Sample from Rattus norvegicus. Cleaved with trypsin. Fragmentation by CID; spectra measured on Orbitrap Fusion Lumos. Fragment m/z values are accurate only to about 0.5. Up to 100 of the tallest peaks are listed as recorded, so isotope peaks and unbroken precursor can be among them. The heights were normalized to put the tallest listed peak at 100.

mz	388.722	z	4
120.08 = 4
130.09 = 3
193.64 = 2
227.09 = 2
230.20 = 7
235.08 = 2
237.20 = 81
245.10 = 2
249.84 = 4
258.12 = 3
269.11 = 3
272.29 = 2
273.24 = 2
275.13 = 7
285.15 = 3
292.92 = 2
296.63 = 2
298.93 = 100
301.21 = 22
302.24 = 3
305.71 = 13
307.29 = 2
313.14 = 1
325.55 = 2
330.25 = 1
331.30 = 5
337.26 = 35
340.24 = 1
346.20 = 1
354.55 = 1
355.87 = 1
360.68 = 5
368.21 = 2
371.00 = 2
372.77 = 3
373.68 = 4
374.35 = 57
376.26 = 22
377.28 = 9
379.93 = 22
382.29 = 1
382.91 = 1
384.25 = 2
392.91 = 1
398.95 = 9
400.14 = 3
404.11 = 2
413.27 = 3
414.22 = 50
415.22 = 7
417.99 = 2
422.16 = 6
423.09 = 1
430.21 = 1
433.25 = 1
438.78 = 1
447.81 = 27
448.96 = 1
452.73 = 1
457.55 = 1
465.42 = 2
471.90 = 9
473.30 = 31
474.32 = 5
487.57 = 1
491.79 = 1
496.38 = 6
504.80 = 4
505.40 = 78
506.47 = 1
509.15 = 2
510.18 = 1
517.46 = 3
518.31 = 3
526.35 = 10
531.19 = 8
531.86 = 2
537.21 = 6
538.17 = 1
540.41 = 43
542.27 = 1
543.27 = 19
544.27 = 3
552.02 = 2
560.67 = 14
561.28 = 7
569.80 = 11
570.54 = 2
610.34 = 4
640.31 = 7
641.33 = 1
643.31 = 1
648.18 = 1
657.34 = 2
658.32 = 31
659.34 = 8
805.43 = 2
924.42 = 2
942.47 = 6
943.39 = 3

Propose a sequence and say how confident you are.
[TMT6plex]-ALEDFHHPK[TMT6plex] (confidence 0.99)

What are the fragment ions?
imm(F) at 120.08 | y2^2 at 237.20 | y5^3 at 298.93 | b1 at 301.21 | y3^2 at 305.71 | y6^3 at 337.26 | y4^2 at 374.35 | y1 at 376.26 | b2 at 414.22 | b2 iso1 at 415.22 | y5^2 at 447.81 | b6^2 at 471.90 | y2 at 473.30 | y2 iso1 at 474.32 | y6^2 at 505.40 | b7-H2O^2 at 531.19 | b7^2 at 540.41 | b3 at 543.27 | b3 iso1 at 544.27 | y7-H2O^2 at 560.67 | y7^2 at 569.80 | y3 at 610.34 | b4-H2O at 640.31 | b4-H2O iso1 at 641.33 | b4 at 658.32 | b4 iso1 at 659.34 | b6-H2O at 924.42 | b6 at 942.47 | b6 iso1 at 943.39

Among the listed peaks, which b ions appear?
b1, b2, b3, b4, b6 and b7.

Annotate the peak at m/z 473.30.
That's y2 at m/z 473.30, in other words the last 2 residues (PK), charge 1+.

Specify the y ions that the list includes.
y1, y2, y3, y4, y5, y6 and y7.

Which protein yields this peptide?
Hydroxylysine kinase (Hykk, A6J4N2), residues 160 to 168.